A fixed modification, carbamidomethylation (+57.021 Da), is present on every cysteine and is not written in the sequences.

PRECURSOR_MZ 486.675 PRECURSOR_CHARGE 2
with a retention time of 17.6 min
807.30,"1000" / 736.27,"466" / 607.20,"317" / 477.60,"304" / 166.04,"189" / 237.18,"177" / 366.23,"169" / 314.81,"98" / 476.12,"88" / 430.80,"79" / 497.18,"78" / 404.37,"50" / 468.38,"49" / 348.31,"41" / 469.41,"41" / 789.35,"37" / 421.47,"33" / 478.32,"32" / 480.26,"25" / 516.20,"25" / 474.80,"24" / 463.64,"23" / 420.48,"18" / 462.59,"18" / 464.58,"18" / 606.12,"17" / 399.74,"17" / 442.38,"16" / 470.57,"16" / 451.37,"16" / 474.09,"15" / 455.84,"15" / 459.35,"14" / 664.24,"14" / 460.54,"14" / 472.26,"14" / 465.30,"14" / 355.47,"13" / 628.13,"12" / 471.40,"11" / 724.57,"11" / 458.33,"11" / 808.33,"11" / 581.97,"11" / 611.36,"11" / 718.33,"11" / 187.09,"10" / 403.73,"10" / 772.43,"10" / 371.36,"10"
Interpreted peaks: y1 (166.04); y2 (237.18); y3 (366.23); y4 (497.18); b4 (476.12); b5 (607.20); b6 (736.27); b7 (807.30); y3-H2O (348.31); b7-H2O (789.35); precursor-H2O(2+) (477.60); b7+i (808.33)
Top candidate: AEDCMEAF, 0.99
Molecular formula: C39H57N9O16S2 | Share of listed intensity explained: 77% | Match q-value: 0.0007 | Organism: Homo sapiens | Observed mass: 971.335 Da

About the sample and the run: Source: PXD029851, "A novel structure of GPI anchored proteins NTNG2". The sample originates from Homo sapiens. Experimental condition: strain: Expi293F; material: purified protein from PI-PLC-released cell supernatant; genotype: transient expression of HA-NTNG2; extract: HA affinity purification, in-gel chymotrypsin digest. Protein cleavage by chymotrypsin. The instrument was LTQ Orbitrap Velos. Fragment masses are of low resolution, good to about 0.5 m/z.